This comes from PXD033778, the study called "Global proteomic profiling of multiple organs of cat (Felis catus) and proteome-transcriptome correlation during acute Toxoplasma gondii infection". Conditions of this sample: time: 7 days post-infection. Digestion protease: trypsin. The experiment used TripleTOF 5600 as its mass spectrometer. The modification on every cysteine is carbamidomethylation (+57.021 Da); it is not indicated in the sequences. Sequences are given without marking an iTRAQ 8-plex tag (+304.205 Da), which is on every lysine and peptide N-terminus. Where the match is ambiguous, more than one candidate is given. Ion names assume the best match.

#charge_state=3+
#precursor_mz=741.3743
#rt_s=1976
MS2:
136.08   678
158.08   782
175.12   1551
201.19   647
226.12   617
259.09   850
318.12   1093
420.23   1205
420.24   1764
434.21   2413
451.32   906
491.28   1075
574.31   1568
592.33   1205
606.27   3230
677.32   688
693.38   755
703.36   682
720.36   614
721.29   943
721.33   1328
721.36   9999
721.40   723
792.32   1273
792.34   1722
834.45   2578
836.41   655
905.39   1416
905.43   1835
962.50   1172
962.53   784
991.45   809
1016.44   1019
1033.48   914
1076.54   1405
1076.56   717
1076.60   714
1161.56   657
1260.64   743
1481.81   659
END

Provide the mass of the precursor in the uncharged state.
By the relation M = (m/z − 1.00728) × 3, M is 2221.101 Da.

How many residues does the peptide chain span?
It contains 17 residues.

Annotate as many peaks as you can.
175.12: y(1); 318.12: y(2)-NH3; 420.24: b(1); 434.21: y(3); 491.28: b(2); 574.31: b(3)-H2O; 592.33: b(3); 606.27: y(5); 703.36: b(4)-H2O; 721.29: y(6); 721.36: b(4); 792.32: y(7); 834.45: b(5); 905.43: y(8); 962.50: b(6); 1016.44: y(9)-NH3; 1033.48: y(9); 1076.56: b(7)

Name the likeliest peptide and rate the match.
DATEIQNIQIADGDVCR
How sure: 99%
Lower-ranked matches: none in contention

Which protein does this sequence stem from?
VPS26 endosomal protein sorting factor C (VPS26C, A0ABI7Y4C7), residues 228 to 244.

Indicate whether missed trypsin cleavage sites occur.
No missed cleavages.

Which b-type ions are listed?
b1, b2, b3, b4, b5, b6 and b7.